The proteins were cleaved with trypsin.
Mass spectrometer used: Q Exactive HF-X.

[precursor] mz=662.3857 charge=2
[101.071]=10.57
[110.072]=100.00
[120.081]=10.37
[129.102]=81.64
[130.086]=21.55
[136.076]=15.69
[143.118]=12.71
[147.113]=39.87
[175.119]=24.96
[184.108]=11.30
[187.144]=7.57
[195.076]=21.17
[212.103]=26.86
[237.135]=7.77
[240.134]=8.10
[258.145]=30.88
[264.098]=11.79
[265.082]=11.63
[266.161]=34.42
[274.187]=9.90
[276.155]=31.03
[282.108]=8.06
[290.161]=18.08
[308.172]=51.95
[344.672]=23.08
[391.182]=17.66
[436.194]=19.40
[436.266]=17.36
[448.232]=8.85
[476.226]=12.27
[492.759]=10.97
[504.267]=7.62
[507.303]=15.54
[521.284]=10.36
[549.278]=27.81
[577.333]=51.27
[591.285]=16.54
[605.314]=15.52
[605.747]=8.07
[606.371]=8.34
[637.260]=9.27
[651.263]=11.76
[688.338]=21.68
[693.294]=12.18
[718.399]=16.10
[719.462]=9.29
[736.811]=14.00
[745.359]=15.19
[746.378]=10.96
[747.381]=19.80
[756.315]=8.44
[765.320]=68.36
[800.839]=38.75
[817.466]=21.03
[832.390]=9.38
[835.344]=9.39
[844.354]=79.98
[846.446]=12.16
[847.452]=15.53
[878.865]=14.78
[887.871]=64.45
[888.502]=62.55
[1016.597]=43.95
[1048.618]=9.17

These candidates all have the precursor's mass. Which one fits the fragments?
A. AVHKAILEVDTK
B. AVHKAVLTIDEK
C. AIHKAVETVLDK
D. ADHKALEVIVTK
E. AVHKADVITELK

Best fit: B
The matched b and y ions number 8 for A, 16 for B, 1 for C, 1 for D and 8 for E.

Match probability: 99%
Peak assignments: immonium H (110.072) | y1-H2O (129.102) | y8 (888.502) | b3 (308.172) | y10++ (577.333) | y9 (1016.597) | y1 (147.113) | int. HK (266.161) | y2 (276.155) | y2-H2O (258.145) | y1-NH3 (130.086) | y7 (817.466) | b3-H2O (290.161) | y3 (391.182) | b4 (436.266) | y6 (718.399) | b5 (507.303) | y5 (605.314) | a2 (143.118) | b7 (719.462) | b10 (1048.618) | b6 (606.371) | int. VH (237.135) | y4 (504.267)